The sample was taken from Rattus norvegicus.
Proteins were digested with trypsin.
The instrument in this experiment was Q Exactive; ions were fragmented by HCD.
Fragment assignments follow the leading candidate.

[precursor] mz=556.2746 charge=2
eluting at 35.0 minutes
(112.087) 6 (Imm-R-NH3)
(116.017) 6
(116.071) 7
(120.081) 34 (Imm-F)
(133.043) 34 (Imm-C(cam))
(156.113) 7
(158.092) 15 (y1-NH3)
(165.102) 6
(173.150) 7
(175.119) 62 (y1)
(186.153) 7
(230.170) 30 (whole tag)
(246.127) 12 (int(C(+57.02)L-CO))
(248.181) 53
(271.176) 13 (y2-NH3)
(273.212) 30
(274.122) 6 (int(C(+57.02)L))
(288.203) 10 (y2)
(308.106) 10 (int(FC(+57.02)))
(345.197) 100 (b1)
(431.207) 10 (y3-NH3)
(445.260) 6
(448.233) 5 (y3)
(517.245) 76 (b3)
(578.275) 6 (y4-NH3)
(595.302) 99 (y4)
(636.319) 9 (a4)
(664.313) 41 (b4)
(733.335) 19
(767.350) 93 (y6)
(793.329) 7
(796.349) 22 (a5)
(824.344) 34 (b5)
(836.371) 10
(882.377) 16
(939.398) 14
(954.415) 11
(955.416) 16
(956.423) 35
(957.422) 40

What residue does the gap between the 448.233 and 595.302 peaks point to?
A gap of 147.069 fits phenylalanine (F), residue mass 147.068.

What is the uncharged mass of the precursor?
1110.535 Da; that is (m/z − 1.00728) times 2.

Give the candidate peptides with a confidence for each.
(+229.16)-DGDFC(+57.02)LR (near certain)

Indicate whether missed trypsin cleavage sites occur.
None were missed.

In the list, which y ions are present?
y1, y2, y3, y4 and y6.